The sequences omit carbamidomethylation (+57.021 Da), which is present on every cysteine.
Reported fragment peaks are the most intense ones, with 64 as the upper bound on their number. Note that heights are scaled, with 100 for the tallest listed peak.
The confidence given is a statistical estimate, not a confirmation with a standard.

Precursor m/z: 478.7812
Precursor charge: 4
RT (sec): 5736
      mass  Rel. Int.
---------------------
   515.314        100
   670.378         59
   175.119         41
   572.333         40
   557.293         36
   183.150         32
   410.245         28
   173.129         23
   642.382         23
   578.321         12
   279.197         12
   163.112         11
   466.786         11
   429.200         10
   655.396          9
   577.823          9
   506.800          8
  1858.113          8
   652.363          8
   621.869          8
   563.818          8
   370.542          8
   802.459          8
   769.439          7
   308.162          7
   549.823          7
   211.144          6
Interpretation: KLADEIVNPIFDLIRR
Estimated confidence: 0.99
Modifications: none | Error: +0.8 ppm | Share of listed intensity explained: 83% | Backbone bonds with an ion: 8 of 15 | Source protein: D-lysine 5,6-aminomutase, alpha subunit (kamD, Q1D462) | Organism: Myxococcus xanthus | Precursor neutral mass: 1911.096 Da | Order taken from the database: K1-E5, F11-D12, L13-R15
Marked peaks: y1+ at 175.119 | y4++ at 279.197 | y6++ at 410.245 | y7++ at 466.786 | y8++ at 515.314 | y9++ at 572.333 | y10++ at 621.869 | b5+ at 557.293 | b6+ at 670.378 | b7+ at 769.439 | y6-NH3+ at 802.459 | y8-NH3++ at 506.800 | y9-NH3++ at 563.818 | b6-H2O+ at 652.363 | a6+ at 642.382 | PI-CO internal at 183.150 | PI internal at 211.144 | LADE internal at 429.200

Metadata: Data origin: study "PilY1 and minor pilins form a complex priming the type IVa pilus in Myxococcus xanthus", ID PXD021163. In terms of species, the sample is from Myxococcus xanthus DK 1622. Sample details: strain: DK1622 derivative. Digestion was done with trypsin. Instrument used: Q Exactive.